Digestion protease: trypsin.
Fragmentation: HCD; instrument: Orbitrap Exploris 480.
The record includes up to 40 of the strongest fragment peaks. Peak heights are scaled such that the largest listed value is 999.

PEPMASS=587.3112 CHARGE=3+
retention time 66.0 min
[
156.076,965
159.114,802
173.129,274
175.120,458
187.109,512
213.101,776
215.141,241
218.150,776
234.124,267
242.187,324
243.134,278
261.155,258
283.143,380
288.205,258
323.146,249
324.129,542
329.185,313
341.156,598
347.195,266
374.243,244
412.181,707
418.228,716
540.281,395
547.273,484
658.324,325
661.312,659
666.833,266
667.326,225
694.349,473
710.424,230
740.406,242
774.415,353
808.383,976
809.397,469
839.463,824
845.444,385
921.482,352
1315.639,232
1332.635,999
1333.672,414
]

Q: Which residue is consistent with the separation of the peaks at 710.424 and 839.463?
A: The residue matching the gap of 129.039 is glutamate (E), residue mass 129.043.

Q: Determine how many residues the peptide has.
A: Its length is 16 residues.

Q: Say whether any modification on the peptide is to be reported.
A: None to report.

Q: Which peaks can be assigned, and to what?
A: y2 +AK (218.150), y3 +E (347.195), y4 +A (418.228), y5 +E (547.273), y6 +F (694.349), y7 +N (808.383), y8 +I (921.482), y12 (1332.635), y12^2+ (666.833), b2 +VS (187.109), b7 (710.424), b8 +E (839.463), y3-H2O (329.185), y12-NH3 (1315.639), y12-NH3^2+ (658.324), a2 (159.114), internal EI-CO (215.141), internal LK (242.187), internal EI (243.134), internal PGQ (283.143), internal PGQE (412.181)

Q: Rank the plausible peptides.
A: VSLKPGQEINFEAEAK
Confidence in the match: 99%
Close rivals: none found